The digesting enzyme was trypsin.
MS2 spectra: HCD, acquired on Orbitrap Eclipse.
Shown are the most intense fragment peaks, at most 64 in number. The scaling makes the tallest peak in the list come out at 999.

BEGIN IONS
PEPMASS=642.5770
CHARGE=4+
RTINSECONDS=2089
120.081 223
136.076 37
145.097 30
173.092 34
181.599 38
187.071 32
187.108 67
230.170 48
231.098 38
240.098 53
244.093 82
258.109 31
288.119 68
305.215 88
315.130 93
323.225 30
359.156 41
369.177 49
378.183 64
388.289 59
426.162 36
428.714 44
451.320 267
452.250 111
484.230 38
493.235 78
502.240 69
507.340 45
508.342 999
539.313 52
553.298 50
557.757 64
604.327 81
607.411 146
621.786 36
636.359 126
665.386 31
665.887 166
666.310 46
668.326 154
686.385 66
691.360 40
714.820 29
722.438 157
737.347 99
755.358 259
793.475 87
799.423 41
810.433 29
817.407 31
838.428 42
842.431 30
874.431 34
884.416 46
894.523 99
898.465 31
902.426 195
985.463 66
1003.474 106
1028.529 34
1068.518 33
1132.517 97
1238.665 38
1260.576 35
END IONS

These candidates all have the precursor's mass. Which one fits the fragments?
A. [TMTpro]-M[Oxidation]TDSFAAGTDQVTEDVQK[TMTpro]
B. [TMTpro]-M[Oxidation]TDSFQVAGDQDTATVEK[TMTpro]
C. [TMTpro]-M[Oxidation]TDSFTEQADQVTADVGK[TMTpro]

C = [TMTpro]-M[Oxidation]TDSFTEQADQVTADVGK[TMTpro].

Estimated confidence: confident
Ion assignments:
  508.342 y2+
  451.320 y1+
  755.358 b4+
  120.081 imm(F)
  902.426 b5+
  722.438 y4+
  668.326 b3+
  607.411 y3+
  452.250 b1+
  1003.474 b6+
  894.523 y6+
  737.347 b4-H2O+
  1132.517 b7+
  315.130 int. QAD
  305.215 cleaved tag
  793.475 y5+
  244.093 int. DQ
  604.327 b3-CH4SO+
  288.119 int. TAD
  985.463 b6-H2O+
  240.098 int. EQ-H2O
  553.298 b2+
  884.416 b5-H2O+
  838.428 b5-CH4SO+
  359.156 int. TEQ
  691.360 b4-CH4SO+
  231.098 int. TE
  1260.576 b8+
  874.431 a5+
  173.092 int. TA
  1068.518 b7-CH4SO+
  187.071 int. AD
  898.465 y14-NH3++
  258.109 int. EQ
  145.097 int. TA-CO